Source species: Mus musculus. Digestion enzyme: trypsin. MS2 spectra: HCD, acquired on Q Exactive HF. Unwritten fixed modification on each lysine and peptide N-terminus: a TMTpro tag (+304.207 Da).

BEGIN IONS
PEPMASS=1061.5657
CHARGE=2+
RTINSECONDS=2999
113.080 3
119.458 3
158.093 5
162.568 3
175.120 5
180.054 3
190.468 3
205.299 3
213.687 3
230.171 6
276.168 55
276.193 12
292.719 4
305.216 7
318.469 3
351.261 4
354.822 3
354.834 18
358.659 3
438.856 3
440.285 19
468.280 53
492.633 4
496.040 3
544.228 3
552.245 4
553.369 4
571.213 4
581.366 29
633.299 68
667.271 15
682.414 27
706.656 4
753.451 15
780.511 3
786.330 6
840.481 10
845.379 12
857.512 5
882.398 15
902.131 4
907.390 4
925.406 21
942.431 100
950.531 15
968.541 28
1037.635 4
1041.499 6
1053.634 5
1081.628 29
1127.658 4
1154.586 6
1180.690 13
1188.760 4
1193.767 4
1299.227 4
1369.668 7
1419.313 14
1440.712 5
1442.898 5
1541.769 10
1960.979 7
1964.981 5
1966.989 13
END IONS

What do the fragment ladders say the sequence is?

The precursor, m/z 1061.5657 with charge state 2+, has neutral mass 2121.117 Da.

y ions read from the C-terminal end; the starting point is water plus a proton (19.018):
y1 175.120: +156.102 = R
y2 276.168: +101.048 = T
y? 633.299: +357.131 = residues left unassigned
y? 845.379: +212.080 = tentatively D + P, order unknown
y? 942.431: +97.052 = P
y? 1041.499: +99.068 = V
y? 1154.586: +113.087 = L/I
y? 1369.668: +215.082 = tentatively N + T, or Q + S, order unknown
y? 1440.712: +71.044 = A
y? 1541.769: +101.057 = T
From the last y ion to the whole peptide (MH+): 580.36 = tentatively L/I + Y, after taking off the terminal +304.21, order unknown

b series, read from the N-terminus, beginning at a proton (1.007):
b1 468.280: +467.273 = Y with the terminal +304.21
b2 581.366: +113.086 = L/I
b3 682.414: +101.048 = T
b4 753.451: +71.037 = A
b5 840.481: +87.030 = S
b6 968.541: +128.060 = Q
b7 1081.628: +113.087 = L/I
b8 1180.690: +99.062 = V

The steps fix YLTASQLVP<gap 212.080><gap 357.131>TR, where a mass stands for residues that they leave open. L stands for leucine or isoleucine, which have the same mass.

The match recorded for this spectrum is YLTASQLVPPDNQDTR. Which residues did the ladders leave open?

Gap 212.080 -> PD (212.080)
Gap 357.131 -> NQD (357.128)
The whole peptide comes to 2121.103 Da, against 2121.117 measured.

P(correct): 99%
Identified fragments: 175.120 is y(1); 276.168 is y(2); 633.299 is y(5); 845.379 is y(7); 942.431 is y(8); 1041.499 is y(9); 1154.586 is y(10); 1369.668 is y(12); 1440.712 is y(13); 1541.769 is y(14); 468.280 is b(1); 581.366 is b(2); 682.414 is b(3); 753.451 is b(4); 840.481 is b(5); 968.541 is b(6); 1081.628 is b(7); 1180.690 is b(8); 158.093 is y(1)-17; 925.406 is y(8)-17; 950.531 is b(6)-18; 440.285 is a(1); 553.369 is a(2); 1053.634 is a(7); 552.245 is internal PPDNQ; 667.271 is internal PPDNQD; 305.216 is intact tag